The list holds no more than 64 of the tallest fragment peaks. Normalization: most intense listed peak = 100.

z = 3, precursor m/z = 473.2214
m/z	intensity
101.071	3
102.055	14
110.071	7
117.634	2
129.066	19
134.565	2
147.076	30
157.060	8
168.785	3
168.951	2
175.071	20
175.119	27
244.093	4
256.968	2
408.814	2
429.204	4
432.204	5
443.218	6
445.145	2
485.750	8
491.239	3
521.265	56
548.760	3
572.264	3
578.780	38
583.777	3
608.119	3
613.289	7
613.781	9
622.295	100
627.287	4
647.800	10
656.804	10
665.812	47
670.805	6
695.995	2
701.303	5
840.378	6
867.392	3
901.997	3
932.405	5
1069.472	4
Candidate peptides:
1. SSSDAIREEMHR, 99%
Mods: none | Elemental formula: C55H92N20O22S | Matched intensity: 82% | Cleavages seen: 10 of 11 | Measured neutral mass: 1416.642 Da | Residues whose order the peaks leave open: M10-H11
Identified fragments: [(622.295, "y10++"), (521.265, "y8++"), (665.812, "y11++"), (578.780, "y9++"), (147.076, "a2"), (175.119, "y1"), (175.071, "b2"), (102.055, "Imm-E"), (656.804, "y11-H2O++"), (613.781, "y10-NH3++"), (157.060, "b2-H2O"), (485.750, "y7++"), (613.289, "y10-H2O++"), (110.071, "Imm-H"), (443.218, "y3"), (840.378, "y6-NH3"), (701.303, "y5"), (429.204, "y6++"), (244.093, "b3-H2O"), (572.264, "y4")]

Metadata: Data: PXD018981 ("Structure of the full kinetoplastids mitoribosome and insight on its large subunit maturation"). Species in the dataset: Leishmania tarentolae and Trypanosoma cruzi cruzi. Proteolysis was carried out with trypsin. The spectra were recorded on Q Exactive.